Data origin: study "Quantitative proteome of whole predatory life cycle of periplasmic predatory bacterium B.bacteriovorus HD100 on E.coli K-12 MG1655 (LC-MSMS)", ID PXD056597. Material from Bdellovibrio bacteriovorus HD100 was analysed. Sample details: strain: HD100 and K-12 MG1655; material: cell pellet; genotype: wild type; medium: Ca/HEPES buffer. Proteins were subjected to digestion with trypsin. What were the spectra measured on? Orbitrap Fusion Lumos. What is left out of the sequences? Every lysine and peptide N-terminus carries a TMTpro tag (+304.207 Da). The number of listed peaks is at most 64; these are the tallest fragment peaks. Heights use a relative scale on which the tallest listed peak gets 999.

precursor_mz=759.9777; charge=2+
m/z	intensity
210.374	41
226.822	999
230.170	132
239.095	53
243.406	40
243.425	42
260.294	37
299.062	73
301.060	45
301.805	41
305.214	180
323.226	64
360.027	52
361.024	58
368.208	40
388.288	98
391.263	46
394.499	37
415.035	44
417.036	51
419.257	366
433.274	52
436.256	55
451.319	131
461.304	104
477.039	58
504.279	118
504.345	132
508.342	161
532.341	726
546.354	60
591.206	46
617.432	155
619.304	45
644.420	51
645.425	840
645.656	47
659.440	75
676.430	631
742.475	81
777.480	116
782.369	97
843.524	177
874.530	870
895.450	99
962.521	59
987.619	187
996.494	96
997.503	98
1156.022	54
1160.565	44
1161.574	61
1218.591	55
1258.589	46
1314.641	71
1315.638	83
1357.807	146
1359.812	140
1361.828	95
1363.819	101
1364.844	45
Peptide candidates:
1. NLLPTPAGK: 99%
Modifications: only the fixed ones
Calculated monoisotopic mass: 1517.9427 Da
Precursor error: -1.2 ppm
Explained intensity: 54%
Bond coverage: 7 of 8
Protein: DUF4423 domain-containing protein (Bd1537, Q6MMT6)
Location: 136-144
Taxon: Bdellovibrio bacteriovorus
Stretches of unproven order: P6-A7
Fragment assignments: 451.319: y1+; 508.342: y2+; 676.430: y4+; 777.480: y5+; 874.530: y6+; 987.619: y7+; 419.257: b1+; 532.341: b2+; 645.425: b3+; 742.475: b4+; 843.524: b5+; 391.263: a1+; 504.345: a2+; 617.432: a3+; 305.214: intact tag